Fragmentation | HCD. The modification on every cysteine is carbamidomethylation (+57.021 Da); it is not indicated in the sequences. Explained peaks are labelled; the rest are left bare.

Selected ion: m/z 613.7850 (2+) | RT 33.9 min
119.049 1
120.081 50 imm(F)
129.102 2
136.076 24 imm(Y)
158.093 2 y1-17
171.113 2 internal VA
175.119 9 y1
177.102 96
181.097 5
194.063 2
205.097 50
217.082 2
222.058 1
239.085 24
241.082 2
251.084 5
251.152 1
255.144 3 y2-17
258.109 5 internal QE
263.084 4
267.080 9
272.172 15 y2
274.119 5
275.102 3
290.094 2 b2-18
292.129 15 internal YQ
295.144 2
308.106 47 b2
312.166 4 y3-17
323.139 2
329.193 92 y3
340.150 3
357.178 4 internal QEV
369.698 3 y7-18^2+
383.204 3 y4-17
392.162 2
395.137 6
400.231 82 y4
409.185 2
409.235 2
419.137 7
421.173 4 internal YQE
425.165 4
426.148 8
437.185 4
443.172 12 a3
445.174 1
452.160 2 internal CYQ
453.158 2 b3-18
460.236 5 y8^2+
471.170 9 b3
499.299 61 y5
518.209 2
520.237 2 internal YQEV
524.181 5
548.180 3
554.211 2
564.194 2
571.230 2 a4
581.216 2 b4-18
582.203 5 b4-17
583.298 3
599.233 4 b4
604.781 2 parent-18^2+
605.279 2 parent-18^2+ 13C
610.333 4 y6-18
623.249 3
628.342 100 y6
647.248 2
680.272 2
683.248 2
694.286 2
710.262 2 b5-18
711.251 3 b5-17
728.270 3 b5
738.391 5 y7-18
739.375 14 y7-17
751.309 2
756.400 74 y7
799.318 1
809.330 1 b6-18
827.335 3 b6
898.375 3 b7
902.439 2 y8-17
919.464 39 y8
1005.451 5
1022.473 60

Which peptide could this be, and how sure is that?
- FCYQEVAGPR, probability 99%